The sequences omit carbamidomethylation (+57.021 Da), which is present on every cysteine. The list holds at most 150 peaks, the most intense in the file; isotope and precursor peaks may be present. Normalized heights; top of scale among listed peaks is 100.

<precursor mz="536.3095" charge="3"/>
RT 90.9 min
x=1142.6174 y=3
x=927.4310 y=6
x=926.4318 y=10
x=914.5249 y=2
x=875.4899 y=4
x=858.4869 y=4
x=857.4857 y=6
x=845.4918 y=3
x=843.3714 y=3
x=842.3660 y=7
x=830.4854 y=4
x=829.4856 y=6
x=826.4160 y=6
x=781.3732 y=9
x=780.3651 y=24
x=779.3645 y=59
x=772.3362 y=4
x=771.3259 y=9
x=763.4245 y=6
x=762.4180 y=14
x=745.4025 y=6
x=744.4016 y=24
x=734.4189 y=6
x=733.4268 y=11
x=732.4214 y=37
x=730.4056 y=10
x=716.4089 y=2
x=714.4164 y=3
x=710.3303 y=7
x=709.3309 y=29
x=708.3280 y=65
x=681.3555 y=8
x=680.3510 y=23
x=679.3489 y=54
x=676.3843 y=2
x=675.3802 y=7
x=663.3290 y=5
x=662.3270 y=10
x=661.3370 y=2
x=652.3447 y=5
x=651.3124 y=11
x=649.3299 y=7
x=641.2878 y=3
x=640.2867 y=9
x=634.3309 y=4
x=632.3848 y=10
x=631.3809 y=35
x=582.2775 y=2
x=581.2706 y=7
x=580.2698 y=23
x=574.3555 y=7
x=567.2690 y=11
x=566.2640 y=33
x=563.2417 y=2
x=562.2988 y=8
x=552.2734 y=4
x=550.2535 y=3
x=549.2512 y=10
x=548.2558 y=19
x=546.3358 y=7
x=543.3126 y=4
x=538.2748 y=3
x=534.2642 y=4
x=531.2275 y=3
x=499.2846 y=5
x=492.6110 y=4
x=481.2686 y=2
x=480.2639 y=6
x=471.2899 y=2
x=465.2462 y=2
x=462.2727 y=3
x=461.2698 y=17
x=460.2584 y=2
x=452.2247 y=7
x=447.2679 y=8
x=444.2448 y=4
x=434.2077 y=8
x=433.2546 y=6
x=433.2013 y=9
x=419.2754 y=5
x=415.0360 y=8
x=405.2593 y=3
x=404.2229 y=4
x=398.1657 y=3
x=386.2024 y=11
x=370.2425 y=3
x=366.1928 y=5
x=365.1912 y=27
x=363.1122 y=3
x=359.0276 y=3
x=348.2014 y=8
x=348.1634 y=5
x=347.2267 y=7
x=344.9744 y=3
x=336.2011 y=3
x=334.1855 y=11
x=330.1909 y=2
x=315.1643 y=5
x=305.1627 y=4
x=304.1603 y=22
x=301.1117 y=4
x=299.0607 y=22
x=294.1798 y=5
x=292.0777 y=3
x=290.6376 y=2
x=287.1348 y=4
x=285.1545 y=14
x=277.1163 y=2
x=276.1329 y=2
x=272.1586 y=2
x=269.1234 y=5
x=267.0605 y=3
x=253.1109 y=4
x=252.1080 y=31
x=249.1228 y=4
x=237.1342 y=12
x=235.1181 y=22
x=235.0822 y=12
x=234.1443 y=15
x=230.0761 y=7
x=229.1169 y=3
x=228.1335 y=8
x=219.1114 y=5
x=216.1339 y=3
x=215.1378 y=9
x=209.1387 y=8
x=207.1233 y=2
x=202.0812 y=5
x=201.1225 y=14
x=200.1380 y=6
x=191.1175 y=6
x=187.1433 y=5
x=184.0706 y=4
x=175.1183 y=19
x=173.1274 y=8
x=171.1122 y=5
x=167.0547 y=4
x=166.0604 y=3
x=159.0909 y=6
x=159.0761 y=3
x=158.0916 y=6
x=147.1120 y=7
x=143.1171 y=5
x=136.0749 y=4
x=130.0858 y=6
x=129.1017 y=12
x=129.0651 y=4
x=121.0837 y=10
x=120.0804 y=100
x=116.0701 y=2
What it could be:
  IPHVVESLTGINISK - 0.99
Molecular formula: C72H123N19O22
Calculated mass: 1605.9090 Da
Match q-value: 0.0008
Protein's organism: Mytilus edulis
Precursor neutral mass: 1605.907 Da
Order taken from the database: I1-H3
Peaks accounted for: 147.1120 [y1+] | 234.1443 [y2+] | 347.2267 [y3+] | 461.2698 [y4+] | 574.3555 [y5+] | 631.3809 [y6+] | 732.4214 [y7+] | 845.4918 [y8+] | 348.2014 [b3+] | 447.2679 [b4+] | 546.3358 [b5+] | 675.3802 [b6+] | 762.4180 [b7+] | 875.4899 [b8+] | 129.1017 [y1-H2O+] | 130.0858 [y1-NH3+] | 216.1339 [y2-H2O+] | 444.2448 [y4-NH3+] | 714.4164 [y7-H2O+] | 914.5249 [y9-H2O+] | 330.1909 [b3-H2O+] | 744.4016 [b7-H2O+] | 857.4857 [b8-H2O+] | 419.2754 [a4+] | 734.4189 [a7+] | 462.2727 [y4+ iso1] | 632.3848 [y6+ iso1] | 676.3843 [b6+ iso1] | 733.4268 [y7+ iso1] | 745.4025 [b7-H2O+ iso1] | 763.4245 [b7+ iso1] | 858.4869 [b8-H2O+ iso1]

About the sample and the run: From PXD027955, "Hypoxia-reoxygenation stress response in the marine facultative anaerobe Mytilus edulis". Species: Mytilus edulis. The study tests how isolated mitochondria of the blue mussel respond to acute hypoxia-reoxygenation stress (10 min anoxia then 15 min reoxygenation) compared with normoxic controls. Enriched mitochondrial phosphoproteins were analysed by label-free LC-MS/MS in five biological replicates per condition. The sample: material: digestive gland mitochondria; extract: phosphoprotein enrichment; treatment: hypoxia-reoxygenation (10 min anoxia, 15 min reoxygenation). The enzyme used for digestion was trypsin. Which instrument? Q Exactive.